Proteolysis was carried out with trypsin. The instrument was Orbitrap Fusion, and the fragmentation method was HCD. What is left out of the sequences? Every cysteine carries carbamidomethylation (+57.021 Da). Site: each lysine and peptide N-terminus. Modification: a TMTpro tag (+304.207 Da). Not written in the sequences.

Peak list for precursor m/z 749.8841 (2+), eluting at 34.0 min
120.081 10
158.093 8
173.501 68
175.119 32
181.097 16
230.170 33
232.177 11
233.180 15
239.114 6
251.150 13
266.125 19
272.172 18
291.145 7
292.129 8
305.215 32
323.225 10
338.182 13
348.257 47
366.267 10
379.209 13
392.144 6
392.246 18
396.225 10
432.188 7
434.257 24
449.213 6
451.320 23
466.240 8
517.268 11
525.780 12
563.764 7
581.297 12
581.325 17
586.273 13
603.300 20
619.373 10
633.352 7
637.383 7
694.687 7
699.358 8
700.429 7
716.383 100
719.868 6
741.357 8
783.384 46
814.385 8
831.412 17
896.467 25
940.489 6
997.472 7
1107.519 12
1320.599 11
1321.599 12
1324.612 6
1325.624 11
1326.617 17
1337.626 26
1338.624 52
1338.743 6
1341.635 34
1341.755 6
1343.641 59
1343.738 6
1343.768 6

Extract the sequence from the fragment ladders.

The precursor has m/z 749.8841 and charge 2+, which gives a neutral mass of 1497.754 Da.

Start at 19.018 (water plus a proton) and follow the y series from the C-terminus:
y1 175.119: +156.101 = R
y2 338.182: +163.063 = Y
y3 466.240: +128.058 = Q
y4 603.300: +137.060 = H
y5 716.383: +113.083 = L/I
y6 831.412: +115.029 = D
y8 1107.519: +276.107 = a gap consistent with E + F
Subtract the last y ion from the whole peptide (MH+): 391.24 = S with the terminal +304.21

Series: b; read from: N-terminus; start: a proton (1.007):
b1 392.246: +391.239 = S with the terminal +304.21
b? 783.384: +391.138 = residues not identified by this step
b? 896.467: +113.083 = L/I

The steps fix S(276.107 Da)DLHQYR, where a mass stands for residues that they leave open. L stands for leucine or isoleucine, which have the same mass.

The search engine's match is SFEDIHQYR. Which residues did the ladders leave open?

FE accounts for the 276.107 gap (calc. 276.111).
Calculated mass 1497.754 Da; observed 1497.754 Da.

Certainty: firm, 99%
Annotated peaks:
y1 +R	175.119
y2 +Y	338.182
y3 +Q	466.240
y4 +H	603.300
y5 +I	716.383
y6 +D	831.412
y8 +FE	1107.519
b1 +S	392.246
b4 +FED	783.384
b5 +I	896.467
b6 2+ +H	517.268
b7 2+ +Q	581.297
y1-NH3	158.093
y3-NH3	449.213
y4-NH3	586.273
y5-NH3	699.358
y6-NH3	814.385
internal IHQ	379.209
internal FED	392.144
imm. F	120.081
tag ion	305.215